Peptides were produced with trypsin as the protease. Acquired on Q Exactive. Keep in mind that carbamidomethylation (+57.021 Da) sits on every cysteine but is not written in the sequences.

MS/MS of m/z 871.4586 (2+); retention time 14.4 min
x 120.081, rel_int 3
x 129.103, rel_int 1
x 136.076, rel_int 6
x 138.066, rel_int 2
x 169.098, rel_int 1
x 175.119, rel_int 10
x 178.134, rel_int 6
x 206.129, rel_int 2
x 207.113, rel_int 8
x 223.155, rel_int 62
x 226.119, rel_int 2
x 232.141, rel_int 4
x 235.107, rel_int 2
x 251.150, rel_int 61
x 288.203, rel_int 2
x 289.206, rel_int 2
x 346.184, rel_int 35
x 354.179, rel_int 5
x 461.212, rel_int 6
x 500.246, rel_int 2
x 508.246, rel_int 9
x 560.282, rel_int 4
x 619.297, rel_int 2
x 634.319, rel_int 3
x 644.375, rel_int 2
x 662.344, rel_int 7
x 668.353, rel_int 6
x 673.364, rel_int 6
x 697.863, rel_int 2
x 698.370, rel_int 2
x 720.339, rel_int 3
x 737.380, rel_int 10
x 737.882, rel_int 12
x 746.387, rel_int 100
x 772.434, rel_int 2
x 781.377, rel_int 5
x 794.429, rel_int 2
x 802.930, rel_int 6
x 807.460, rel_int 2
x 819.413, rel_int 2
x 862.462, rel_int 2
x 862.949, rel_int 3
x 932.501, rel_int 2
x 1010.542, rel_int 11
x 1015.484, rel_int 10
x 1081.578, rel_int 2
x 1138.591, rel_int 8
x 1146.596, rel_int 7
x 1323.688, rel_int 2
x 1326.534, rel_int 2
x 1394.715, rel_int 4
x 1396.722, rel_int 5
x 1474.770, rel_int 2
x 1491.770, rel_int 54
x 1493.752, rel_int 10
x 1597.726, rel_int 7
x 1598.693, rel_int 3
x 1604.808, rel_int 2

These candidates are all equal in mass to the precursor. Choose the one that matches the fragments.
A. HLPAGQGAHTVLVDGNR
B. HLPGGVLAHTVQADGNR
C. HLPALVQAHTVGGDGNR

(A)
Number of matched b and y ions: 18 for A, 10 for B and 12 for C.

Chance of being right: 99%
Peak identities: 175.12 -> y1; 346.18 -> y3; 461.21 -> y4; 560.28 -> y5; 673.36 -> y6; 772.43 -> y7; 1010.54 -> y9; 1081.58 -> y10; 1138.59 -> y11; 1323.69 -> y13; 662.34 -> y13^2+; 1394.72 -> y14; 697.86 -> y14^2+; 1491.77 -> y15; 746.39 -> y15^2+; 802.93 -> y16^2+; 251.15 -> b2; 1396.72 -> b14; 737.38 -> y15-H2O^2+; 737.88 -> y15-NH3^2+; 223.16 -> a2; 862.46 -> parent-H2O^2+; 862.95 -> parent-NH3^2+; 169.10 -> int(PA); 226.12 -> int(PAG); 354.18 -> int(PAGQ); 698.37 -> y14^2+ iso1